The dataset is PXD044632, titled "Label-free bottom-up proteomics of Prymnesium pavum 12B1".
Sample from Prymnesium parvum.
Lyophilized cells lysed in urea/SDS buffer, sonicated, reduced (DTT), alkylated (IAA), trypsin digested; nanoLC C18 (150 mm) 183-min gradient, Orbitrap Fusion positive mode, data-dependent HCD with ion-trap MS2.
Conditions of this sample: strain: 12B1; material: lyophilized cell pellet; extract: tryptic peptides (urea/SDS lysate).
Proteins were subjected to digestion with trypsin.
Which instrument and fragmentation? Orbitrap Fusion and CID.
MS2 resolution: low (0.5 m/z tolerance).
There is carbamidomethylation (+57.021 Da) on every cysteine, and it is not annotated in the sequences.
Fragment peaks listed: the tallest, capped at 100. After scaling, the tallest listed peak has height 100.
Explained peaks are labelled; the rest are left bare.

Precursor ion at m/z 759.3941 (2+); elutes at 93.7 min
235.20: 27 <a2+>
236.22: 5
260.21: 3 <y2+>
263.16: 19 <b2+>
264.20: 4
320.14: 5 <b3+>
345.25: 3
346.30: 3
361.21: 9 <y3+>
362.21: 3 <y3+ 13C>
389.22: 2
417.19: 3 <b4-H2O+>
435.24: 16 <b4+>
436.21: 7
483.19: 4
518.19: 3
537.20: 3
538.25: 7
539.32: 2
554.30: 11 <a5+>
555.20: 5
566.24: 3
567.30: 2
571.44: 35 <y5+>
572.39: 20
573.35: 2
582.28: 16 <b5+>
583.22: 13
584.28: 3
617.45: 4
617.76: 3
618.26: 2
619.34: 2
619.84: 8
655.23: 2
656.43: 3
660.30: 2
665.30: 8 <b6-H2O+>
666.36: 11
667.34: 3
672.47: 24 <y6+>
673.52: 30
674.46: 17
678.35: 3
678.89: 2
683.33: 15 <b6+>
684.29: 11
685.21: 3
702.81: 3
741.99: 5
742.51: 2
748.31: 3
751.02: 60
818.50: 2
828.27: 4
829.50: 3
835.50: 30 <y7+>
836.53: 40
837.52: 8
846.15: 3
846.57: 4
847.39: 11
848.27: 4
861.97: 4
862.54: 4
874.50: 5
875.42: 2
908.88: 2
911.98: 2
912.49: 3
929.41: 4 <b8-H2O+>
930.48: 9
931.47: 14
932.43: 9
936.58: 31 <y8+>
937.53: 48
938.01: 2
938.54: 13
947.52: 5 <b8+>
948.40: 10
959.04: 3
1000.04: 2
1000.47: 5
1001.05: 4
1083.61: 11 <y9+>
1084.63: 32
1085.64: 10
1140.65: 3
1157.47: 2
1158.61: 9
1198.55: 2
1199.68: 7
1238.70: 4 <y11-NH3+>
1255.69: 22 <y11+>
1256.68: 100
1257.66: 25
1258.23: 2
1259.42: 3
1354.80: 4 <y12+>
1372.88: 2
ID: YVGDFTYTPITIK
How sure: 0.99
Not ruled out: none
PTMs: none | Chemical formula: C73H108N14O21 | Calculated monoisotopic mass: 1516.7813 Da | Precursor error: -5.1 ppm | Matched intensity: 31% | Source protein: Peptidase A1 domain-containing protein (AB1Y20_018108, A0AB34JQ00) | Location: 535-547 | Organism: Prymnesium parvum | Neutral mass: 1516.774 Da | Order not shown by the fragments: P9-I10, I12-K13